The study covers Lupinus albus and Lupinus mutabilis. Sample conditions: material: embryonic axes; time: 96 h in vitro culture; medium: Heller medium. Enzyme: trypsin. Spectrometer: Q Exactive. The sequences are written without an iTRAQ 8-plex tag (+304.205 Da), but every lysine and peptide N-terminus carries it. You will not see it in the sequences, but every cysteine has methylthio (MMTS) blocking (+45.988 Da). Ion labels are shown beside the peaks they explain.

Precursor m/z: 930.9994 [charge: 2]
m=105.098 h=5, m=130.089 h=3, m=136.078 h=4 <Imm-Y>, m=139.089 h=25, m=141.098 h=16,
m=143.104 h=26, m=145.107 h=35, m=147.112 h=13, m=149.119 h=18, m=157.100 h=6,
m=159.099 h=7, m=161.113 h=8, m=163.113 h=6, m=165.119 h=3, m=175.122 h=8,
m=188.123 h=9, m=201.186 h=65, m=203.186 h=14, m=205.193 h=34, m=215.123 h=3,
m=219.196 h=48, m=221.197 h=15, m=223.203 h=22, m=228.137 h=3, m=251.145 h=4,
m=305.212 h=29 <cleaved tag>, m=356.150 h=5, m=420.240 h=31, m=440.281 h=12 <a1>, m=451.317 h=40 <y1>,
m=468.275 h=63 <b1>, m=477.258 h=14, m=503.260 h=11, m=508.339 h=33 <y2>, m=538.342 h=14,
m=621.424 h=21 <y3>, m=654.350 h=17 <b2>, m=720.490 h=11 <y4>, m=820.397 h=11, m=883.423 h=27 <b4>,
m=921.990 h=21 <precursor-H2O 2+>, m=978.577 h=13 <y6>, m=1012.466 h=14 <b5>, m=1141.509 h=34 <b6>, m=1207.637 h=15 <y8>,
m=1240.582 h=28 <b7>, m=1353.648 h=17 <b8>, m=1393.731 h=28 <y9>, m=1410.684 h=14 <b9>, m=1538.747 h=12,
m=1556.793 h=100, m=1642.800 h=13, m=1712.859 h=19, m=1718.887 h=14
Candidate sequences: {"YWNDEEVLGK": "very strong, 99%"}
Mass error: -2.0 ppm
Backbone bonds with an ion: 8 of 9
Neutral mass: 1859.984 Da